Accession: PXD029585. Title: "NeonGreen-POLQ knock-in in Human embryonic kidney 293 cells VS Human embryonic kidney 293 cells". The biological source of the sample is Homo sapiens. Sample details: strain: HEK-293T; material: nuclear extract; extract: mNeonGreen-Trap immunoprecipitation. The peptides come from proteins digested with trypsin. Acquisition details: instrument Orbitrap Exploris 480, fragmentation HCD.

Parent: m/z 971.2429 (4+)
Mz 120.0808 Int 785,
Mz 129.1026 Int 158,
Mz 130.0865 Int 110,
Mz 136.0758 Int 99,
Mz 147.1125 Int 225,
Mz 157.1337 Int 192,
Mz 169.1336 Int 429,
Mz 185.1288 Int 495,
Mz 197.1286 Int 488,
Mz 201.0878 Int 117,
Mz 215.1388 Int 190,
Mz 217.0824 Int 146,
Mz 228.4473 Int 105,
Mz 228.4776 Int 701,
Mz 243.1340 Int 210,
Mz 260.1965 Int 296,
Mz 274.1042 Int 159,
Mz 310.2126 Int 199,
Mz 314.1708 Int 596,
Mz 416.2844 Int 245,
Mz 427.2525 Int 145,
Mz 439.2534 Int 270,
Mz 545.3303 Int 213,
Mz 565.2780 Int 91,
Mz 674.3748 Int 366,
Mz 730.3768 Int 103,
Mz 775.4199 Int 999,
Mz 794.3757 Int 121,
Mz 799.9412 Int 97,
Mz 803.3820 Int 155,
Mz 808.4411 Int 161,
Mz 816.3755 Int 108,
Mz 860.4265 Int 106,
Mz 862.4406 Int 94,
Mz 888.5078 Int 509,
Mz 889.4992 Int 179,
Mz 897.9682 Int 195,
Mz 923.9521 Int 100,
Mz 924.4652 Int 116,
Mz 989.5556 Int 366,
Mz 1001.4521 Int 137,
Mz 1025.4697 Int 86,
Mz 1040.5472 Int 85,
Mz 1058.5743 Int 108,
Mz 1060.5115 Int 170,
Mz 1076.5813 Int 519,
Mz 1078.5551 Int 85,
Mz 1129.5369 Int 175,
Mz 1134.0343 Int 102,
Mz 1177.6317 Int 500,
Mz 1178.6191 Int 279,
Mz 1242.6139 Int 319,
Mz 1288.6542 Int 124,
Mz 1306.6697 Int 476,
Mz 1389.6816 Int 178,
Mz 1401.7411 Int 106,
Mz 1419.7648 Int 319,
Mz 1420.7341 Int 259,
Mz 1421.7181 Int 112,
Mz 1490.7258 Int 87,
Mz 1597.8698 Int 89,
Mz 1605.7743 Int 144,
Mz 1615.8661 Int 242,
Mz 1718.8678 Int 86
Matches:
1. IAELSEDDQKIFTDLQSEGFPVIETSTLTEEGVIK (prob. 0.99)
Formula: C171H273N39O63
Theoretical neutral mass: 3880.9357 Da
Intensity explained: 82%
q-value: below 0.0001
Taxon: Homo sapiens
Neutral mass: 3880.942 Da
Stretches of unproven order: I1-A2, S5-Q9, S17-G19, P21-V22, G32-V33
Interpreted peaks: immonium F = 120.0808 | y1-H2O = 129.1026 | y1-NH3 = 130.0865 | y1 = 147.1125 | a2 = 157.1337 | int. PV-CO = 169.1336 | b2 = 185.1288 | int. PV = 197.1286 | int. AE = 201.0878 | int. TL = 215.1388 | int. SE = 217.0824 | int. EL = 243.1340 | y2 = 260.1965 | int. SEG = 274.1042 | int. PVI = 310.2126 | b3 = 314.1708 | y4 = 416.2844 | b4 = 427.2525 | int. PVIE = 439.2534 | y5 = 545.3303 | b10²⁺ = 565.2780 | y6 = 674.3748 | y7 = 775.4199 | b14-H2O²⁺ = 794.3757 | y15-NH3²⁺ = 799.9412 | b14²⁺ = 803.3820 | y15²⁺ = 808.4411 | y8 = 888.5078 | b16²⁺ = 923.9521 | y9 = 989.5556 | b9 = 1001.4521 | y10-H2O = 1058.5743 | b19²⁺ = 1060.5115 | y10 = 1076.5813 | b10 = 1129.5369 | b20²⁺ = 1134.0343 | y11 = 1177.6317 | b11 = 1242.6139 | b23²⁺ = 1288.6542 | y12 = 1306.6697 | b12 = 1389.6816 | y13-H2O = 1401.7411 | y13 = 1419.7648 | b13 = 1490.7258 | y15-H2O = 1597.8698 | b14 = 1605.7743 | y15 = 1615.8661 | b15 = 1718.8678